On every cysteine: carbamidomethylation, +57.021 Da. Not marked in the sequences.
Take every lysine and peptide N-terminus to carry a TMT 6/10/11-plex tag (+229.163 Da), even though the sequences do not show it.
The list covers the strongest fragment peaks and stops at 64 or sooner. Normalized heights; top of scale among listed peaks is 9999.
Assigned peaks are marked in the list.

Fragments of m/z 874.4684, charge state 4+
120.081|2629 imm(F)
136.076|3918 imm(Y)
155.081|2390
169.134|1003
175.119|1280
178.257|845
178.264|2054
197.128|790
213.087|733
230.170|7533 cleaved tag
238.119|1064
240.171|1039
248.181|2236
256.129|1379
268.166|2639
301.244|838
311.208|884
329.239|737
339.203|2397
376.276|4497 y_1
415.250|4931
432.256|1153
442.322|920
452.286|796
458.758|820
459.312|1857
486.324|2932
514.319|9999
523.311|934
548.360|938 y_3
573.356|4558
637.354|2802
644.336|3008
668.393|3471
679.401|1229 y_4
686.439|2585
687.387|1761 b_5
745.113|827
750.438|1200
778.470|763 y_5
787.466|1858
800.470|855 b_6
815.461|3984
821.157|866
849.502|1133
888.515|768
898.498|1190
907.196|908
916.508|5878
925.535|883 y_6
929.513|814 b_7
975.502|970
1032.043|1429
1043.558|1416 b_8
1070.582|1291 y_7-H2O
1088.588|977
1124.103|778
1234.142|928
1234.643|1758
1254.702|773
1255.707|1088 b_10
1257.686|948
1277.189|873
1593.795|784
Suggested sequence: ATGIDLENIVYYKDDTHYFVMTAK
ID confidence: 90%
Bonds covered: 10 of 23
Neutral mass: 3493.844 Da
Order taken from the database: A1-D5, I9-V10, Y11-Y18, T22-A23
Likely interfering peptide: GQVPGFTPGLAILQVGDRDDSNLYINM(ox)K (4+), giving 415.250 = b_2, 514.319 = b_3, 523.311 = y_2, 637.354 = y_3, 668.393 = b_5, 750.438 = y_4, 815.461 = b_6, 916.508 = b_7, 1254.702 = b_11

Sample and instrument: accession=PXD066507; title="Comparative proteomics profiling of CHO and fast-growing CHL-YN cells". Biological source: Cricetulus griseus. The sample: tmt channels: CHO-K1-IgG cells, CHL-YN-IgG cells, lung tissue (triplicates); fraction: 12. The sample was digested using trypsin. The mass spectrometer used was Orbitrap Fusion Lumos, with HCD as the fragmentation method.